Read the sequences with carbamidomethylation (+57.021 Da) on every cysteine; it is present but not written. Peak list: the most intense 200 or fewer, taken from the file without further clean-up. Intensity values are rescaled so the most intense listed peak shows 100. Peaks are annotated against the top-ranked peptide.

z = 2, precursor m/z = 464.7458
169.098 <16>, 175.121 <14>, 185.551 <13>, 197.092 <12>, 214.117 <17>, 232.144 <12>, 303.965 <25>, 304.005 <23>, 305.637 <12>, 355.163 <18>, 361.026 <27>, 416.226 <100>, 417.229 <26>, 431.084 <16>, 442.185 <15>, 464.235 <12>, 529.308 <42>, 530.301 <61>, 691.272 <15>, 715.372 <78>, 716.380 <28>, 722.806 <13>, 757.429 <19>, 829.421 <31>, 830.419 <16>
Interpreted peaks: 175.12 (y1 +R) | 232.14 (y2 +G) | 416.23 (y4 +PS) | 529.31 (y5 +L) | 715.37 (y7 +GE) | 829.42 (y8 +N) | 214.12 (b2 +VN) | 197.09 (b2-NH3) | 417.23 (y4 M+1) | 716.38 (y7 M+1) | 830.42 (y8 M+1)
Candidate: VNGELPSGR (99%)
Mods: none; Intensity explained: 57%; Species: Danio rerio; Neutral mass: 927.477 Da

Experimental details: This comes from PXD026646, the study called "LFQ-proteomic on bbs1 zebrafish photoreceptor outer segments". The sample material stems from Danio rerio. The sample was digested using trypsin. The measurements used Q Exactive HF as the mass spectrometer and HCD for fragmentation.